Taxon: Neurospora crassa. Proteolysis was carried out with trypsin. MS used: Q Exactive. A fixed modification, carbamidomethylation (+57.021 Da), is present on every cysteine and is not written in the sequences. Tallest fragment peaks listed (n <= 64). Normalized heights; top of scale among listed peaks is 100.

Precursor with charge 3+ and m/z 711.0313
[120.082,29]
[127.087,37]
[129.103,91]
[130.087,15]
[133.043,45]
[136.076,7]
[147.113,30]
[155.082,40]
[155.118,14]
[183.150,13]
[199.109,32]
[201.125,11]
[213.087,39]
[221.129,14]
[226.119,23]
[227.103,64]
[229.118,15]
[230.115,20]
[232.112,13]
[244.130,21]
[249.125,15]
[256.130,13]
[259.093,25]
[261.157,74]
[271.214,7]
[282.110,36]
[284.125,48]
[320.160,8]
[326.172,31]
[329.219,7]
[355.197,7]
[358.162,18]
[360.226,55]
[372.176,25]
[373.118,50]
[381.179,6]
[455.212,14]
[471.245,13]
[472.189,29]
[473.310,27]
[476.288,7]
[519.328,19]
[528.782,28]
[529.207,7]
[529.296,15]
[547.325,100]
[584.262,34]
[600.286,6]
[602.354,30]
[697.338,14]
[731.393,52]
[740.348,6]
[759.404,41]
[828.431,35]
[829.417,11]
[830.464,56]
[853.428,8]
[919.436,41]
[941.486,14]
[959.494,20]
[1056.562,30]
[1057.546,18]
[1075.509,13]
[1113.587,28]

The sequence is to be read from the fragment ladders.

The precursor at m/z 711.0313 with charge 3+ has a neutral mass of 2130.072 Da.

y series, read from the C-terminus, beginning at water plus a proton (19.018):
y1 147.113: +128.095 = K
y2 261.157: +114.044 = N
y3 360.226: +99.069 = V
y4 473.310: +113.084 = L/I
y5 602.354: +129.044 = E
y6 731.393: +129.039 = E
y7 830.464: +99.071 = V
y8 959.494: +129.030 = E
y9 1056.562: +97.068 = P
y10 1113.587: +57.025 = G
What remains between the final y ion and the whole peptide (MH+)? 1017.49 = a gap, not read here

b-ion series, N-terminus onward, starting at 1.007 (a proton):
b ion 329.219: +328.212 = a gap, not read here
b ion 476.288: +147.069 = F
b ion 547.325: +71.037 = A
b ion 759.404: +212.079 = a gap, perhaps D + P
b ion 919.436: +160.032 = C(+57.02)
b ion 1075.509: +156.073 = a gap, perhaps G + V

Between the cleavages of b 919.436 and y 1113.587, by the precursor mass: 99.06 = V

From these steps alone: <gap 328.212>FA<gap 212.079>CVGPEVEELVNK. L stands for leucine or isoleucine, which have the same mass.

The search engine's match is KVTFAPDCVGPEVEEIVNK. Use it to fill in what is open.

KVT weighs 328.211, for the gap of 328.212.
PD weighs 212.080, for the gap of 212.079.
The peptide's calculated mass is 2130.067 Da.

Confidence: firm
Fragment annotation: [(120.082, "F immonium"), (127.087, "internal-GP-CO"), (129.103, "y1-H2O"), (130.087, "y1-NH3"), (133.043, "C(cam) immonium"), (147.113, "y1"), (155.082, "internal-GP"), (199.109, "internal-PE-CO"), (201.125, "internal-VT"), (213.087, "internal-PD"), (221.129, "internal-TF-CO"), (227.103, "internal-PE"), (229.118, "internal-EV"), (244.130, "y2-NH3"), (249.125, "internal-TF"), (259.093, "internal-EE"), (261.157, "y2"), (284.125, "internal-APD"), (320.160, "internal-TFA"), (326.172, "internal-PEV"), (329.219, "b3"), (358.162, "internal-EVE"), (360.226, "y3"), (372.176, "internal-EEI"), (373.118, "internal-PDC"), (455.212, "internal-PEVE"), (471.245, "y8-H2O++"), (472.189, "internal-PDCV"), (473.310, "y4"), (476.288, "b4"), (519.328, "a5"), (528.782, "y9++"), (529.207, "internal-PDCVG"), (547.325, "b5"), (602.354, "y5"), (697.338, "internal-PEVEEI"), (731.393, "y6"), (759.404, "b7"), (830.464, "y7"), (919.436, "b8"), (941.486, "y8-H2O"), (959.494, "y8"), (1056.562, "y9"), (1075.509, "b10"), (1113.587, "y10")]